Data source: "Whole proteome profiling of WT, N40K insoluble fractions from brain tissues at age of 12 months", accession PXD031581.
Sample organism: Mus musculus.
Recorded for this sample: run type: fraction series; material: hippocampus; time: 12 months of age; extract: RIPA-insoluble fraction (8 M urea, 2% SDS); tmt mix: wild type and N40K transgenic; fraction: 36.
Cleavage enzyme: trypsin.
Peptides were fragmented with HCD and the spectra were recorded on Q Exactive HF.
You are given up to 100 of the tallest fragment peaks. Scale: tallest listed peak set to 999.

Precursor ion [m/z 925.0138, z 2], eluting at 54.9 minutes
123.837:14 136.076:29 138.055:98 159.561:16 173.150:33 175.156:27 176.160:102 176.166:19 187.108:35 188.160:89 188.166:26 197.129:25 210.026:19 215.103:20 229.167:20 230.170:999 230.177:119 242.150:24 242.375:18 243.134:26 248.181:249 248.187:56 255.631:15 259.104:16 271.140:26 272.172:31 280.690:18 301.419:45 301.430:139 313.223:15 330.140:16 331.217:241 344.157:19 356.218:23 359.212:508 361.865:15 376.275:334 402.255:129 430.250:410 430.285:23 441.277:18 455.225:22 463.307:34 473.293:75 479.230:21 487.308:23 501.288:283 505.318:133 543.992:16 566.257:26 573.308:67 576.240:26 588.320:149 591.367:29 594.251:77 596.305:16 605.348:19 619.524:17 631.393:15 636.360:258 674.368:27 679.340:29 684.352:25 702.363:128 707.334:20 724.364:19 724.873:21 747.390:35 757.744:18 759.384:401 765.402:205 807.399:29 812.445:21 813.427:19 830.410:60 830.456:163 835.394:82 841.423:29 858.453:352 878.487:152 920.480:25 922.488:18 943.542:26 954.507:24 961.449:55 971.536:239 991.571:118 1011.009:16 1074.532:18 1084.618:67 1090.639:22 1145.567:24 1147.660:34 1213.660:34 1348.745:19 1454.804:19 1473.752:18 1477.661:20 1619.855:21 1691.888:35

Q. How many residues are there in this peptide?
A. The peptide has 12 residues.

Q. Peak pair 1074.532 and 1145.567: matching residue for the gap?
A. Gap of 71.035 observed, consistent with residue mass 71.037 for alanine (A).

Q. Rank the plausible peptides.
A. [+229.1629]-EVDEQMLAIQSK[+229.1629]
Estimated probability: 98%
Other contenders: -

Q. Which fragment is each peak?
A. 230.170 [whole tag] | 331.217 [a1] | 359.212 [b1] | 376.275 [y1] | 430.285 [a2] | 463.307 [y2] | 573.308 [b3] | 591.367 [y3] | 830.410 [b5] | 961.449 [b6] | 1074.532 [b7] | 1145.567 [b8] | 1147.660 [y8] | 1473.752 [b11]
Probable second peptide in the scan: [+229.1629]-EAASNGVLIQMEK[+229.1629] (2+, m/z 924.52): 430.250 [b2] | 501.288 [b3] | 505.318 [y2] | 588.320 [b4] | 636.360 [y3] | 702.363 [b5] | 759.384 [b6] | 858.453 [b7] | 971.536 [b8] | 1084.618 [b9]